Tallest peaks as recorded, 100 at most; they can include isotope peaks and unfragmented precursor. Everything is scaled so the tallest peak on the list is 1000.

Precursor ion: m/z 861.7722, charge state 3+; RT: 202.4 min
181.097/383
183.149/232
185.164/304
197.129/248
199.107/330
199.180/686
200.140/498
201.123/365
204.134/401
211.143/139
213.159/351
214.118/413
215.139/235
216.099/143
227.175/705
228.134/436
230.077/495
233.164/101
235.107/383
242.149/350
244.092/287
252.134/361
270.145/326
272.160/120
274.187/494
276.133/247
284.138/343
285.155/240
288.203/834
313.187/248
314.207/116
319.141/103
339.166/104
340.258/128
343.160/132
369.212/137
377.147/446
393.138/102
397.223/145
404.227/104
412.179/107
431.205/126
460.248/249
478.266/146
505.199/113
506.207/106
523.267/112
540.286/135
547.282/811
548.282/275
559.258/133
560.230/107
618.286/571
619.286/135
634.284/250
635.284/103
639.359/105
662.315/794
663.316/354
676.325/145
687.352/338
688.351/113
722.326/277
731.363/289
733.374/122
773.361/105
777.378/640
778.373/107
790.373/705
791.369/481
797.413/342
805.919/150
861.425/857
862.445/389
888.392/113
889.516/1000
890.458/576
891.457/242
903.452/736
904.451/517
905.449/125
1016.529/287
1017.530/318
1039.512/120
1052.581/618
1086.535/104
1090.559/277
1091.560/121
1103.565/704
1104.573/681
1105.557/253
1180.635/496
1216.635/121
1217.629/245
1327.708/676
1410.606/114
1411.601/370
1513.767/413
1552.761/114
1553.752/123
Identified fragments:
547.282,y(5)
777.378,y(7)
890.458,y(8)
230.077,b(2)
274.187,y(2)
1090.559,y(10)
548.282,y(5)+i
634.284,b(5)
460.248,y(4)
891.457,y(8)+i
676.325,y(6)
1091.560,y(10)+i
635.284,b(5)+i
393.138,b(3)
Best match: NDYQLIGIQDGYLSLLTESGEVR (prob. 0.99)
Mods: none
Calculated mass: 2582.2864 Da
Precursor error: +3.2 ppm
Intensity explained: 15%
Bond coverage: 10 of 22
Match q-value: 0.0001
Protein: Eukaryotic translation initiation factor 5A (EIF5A2, A0A674GCF2)
Residues: 87-109
Observed mass: 2582.295 Da
Residues the ladder does not order: N1-D2, Q4-L5, I6-L13, S14-L15, G20-E21, V22-R23

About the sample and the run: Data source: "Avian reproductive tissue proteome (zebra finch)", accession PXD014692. The sample comes from Taeniopygia guttata. The study characterises the germline-restricted chromosome (GRC) of the zebra finch and tests whether GRC-linked gene paralogs are translated. Testes from seven males and ovaries from two females were analysed by gel-fractionated shotgun proteomics, searching for peptides specific to GRC-linked versus autosomal paralogs. Sample conditions: run type: fraction series; extract: RIPA buffer protein extract, SDS-PAGE in-gel tryptic digest. Protein cleavage by trypsin. Instrument: Q Exactive (fragmentation by HCD).